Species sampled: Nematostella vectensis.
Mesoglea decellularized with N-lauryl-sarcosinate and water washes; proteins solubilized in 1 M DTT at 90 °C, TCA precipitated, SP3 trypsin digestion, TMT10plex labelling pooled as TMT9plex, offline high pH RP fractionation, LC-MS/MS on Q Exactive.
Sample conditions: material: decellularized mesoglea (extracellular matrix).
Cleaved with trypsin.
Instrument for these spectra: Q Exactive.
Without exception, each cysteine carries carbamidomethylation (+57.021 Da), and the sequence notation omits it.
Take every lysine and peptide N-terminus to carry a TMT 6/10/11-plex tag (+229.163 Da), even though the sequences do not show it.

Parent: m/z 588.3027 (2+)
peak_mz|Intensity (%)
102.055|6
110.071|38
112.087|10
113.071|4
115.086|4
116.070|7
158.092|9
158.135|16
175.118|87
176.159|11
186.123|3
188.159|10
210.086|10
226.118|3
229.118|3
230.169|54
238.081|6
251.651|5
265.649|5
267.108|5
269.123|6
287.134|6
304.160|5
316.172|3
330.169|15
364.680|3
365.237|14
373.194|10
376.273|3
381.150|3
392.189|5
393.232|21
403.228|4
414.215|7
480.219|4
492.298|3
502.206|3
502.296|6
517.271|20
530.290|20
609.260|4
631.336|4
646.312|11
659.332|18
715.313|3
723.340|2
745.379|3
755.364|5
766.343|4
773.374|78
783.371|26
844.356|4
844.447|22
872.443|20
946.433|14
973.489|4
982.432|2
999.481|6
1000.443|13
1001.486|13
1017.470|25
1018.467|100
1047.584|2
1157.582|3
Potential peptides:
- YHENVER (99%)
Modifications: only the fixed ones
Molecular formula: C48[13C]4H79N14[15N]O16
Calculated mass: 1174.5934 Da
Matched intensity: 63%
Backbone bonds with an ion: 6 of 6
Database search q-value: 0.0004
Species: Nematostella vectensis
Precursor neutral mass: 1174.591 Da
Order taken from the database: none
Peaks accounted for:
175.118 y1
304.160 y2
403.228 y3
517.271 y4
646.312 y5
783.371 y6
392.189 y6(2+)
393.232 b1
530.290 b2
659.332 b3
773.374 b4
872.443 b5
1001.486 b6
158.092 y1-17
287.134 y2-17
766.343 y6-17
755.364 b4-18
365.237 a1
502.296 a2
631.336 a3
745.379 a4
844.447 a5
973.489 a6
229.118 VE internal
267.108 HE internal
381.150 HEN internal
480.219 HENV internal
102.055 imm(E)
110.071 imm(H)
112.087 imm(R-17)
230.169 intact tag